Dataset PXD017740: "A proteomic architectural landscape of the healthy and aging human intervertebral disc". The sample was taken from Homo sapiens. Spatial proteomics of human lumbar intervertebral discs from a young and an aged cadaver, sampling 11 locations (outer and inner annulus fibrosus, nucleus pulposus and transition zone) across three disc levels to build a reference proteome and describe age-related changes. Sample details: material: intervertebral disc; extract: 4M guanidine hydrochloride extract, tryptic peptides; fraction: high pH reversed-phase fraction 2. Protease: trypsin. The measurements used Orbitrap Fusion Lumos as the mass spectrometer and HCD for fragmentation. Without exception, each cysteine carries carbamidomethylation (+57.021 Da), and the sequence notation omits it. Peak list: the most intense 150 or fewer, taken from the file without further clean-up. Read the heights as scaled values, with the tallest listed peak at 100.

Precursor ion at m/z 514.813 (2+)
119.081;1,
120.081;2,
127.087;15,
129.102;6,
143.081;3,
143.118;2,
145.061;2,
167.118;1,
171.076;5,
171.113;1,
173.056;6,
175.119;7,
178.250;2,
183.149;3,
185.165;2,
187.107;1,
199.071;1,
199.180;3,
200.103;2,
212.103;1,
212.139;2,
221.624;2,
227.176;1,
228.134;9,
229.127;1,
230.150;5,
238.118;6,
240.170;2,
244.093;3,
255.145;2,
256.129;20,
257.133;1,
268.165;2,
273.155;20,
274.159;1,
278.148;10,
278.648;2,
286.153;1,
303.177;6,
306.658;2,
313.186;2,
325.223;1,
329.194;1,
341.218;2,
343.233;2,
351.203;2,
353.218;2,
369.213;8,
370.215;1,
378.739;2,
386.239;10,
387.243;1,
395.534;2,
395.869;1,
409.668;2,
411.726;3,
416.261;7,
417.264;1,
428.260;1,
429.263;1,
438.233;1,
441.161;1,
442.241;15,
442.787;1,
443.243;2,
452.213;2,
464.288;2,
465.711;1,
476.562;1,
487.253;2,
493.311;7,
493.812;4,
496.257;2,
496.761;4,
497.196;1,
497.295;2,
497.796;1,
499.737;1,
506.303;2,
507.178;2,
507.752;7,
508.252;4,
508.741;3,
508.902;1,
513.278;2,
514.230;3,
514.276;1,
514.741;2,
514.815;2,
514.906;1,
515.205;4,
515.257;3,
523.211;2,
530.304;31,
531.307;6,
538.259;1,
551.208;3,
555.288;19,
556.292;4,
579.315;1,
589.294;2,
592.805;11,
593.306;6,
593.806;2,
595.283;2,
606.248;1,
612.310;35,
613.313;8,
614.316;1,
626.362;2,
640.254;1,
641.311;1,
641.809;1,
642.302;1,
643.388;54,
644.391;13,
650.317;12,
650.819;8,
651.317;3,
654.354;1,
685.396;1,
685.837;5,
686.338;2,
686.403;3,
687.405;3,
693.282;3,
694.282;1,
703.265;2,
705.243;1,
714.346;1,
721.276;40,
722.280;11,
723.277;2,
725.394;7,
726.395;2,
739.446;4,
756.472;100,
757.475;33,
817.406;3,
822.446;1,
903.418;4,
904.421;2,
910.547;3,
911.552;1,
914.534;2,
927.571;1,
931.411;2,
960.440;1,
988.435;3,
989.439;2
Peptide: TK(carb)LLNLQR
Estimated probability: 85%
Molecular formula: C44H81N15O13
Calculated mass: 1027.6138 Da
Cleavages seen: 7 of 7
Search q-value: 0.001
Organism: Homo sapiens
Stretches of unproven order: none
Fragment matches:
- 175.119: y1
- 199.180: int LL-CO
- 227.176: int LL
- 228.134: int LN
- 255.145: b2-H2O
- 256.129: b2-NH3
- 257.133: b2-NH3 M+1
- 273.155: b2
- 274.159: b2 M+1
- 286.153: y2-NH3
- 303.177: y2
- 341.218: int LLN
- 369.213: b3-NH3
- 370.215: b3-NH3 M+1
- 378.739: y6^2
- 386.239: b3
- 387.243: b3 M+1
- 416.261: y3
- 417.264: y3 M+1
- 464.288: y7^2
- 506.303: precursor-NH3^2
- 514.815: precursor^2
- 530.304: y4
- 531.307: y4 M+1
- 626.362: y5-NH3
- 643.388: y5
- 644.391: y5 M+1
- 739.446: y6-NH3
- 756.472: y6
- 757.475: y6 M+1
- 910.547: y7-NH3
- 911.552: y7-NH3 M+1
- 927.571: y7